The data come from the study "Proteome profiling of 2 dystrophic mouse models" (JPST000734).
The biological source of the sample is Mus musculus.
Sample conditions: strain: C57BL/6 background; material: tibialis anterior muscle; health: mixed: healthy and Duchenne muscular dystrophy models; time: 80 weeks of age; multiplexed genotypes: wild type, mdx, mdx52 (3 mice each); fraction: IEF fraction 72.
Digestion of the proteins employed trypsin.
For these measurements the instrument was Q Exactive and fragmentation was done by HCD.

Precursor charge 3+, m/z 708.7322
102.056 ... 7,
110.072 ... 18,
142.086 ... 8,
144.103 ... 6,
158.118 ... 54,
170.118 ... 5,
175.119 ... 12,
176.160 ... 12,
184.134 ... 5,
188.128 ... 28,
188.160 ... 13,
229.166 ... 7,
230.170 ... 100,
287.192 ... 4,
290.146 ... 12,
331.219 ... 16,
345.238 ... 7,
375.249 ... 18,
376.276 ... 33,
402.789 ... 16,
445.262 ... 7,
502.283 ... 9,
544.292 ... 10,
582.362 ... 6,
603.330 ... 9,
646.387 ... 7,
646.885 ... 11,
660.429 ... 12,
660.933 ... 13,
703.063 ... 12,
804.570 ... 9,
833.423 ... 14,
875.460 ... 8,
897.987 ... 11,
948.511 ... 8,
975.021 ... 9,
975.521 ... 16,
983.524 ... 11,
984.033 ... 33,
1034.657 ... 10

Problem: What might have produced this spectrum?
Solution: (tmt)-TNGTTEEQTEAK(tmt)K(tmt) (0.99)

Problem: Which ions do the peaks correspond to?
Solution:
- imm(E), 102.06
- tag ion, 230.17
- b1, 331.22
- y1, 376.28
- y3++, 402.79
- b2, 445.26
- b3, 502.28
- b4, 603.33
- y7++, 646.39
- y7++ M+1, 646.89
- parent-NH3+++, 703.06
- y3, 804.57
- b6, 833.42
- y5, 1034.66

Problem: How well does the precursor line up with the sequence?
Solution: The deviation from the calculated m/z of 708.7299 is +3.2 ppm.

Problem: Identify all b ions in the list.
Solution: b1, b2, b3, b4 and b6.

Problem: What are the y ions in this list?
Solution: y1, y3, y5 and y7.

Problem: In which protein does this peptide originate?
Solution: Cell growth-regulating nucleolar protein (Lyar, Q08288), residues 171 to 183.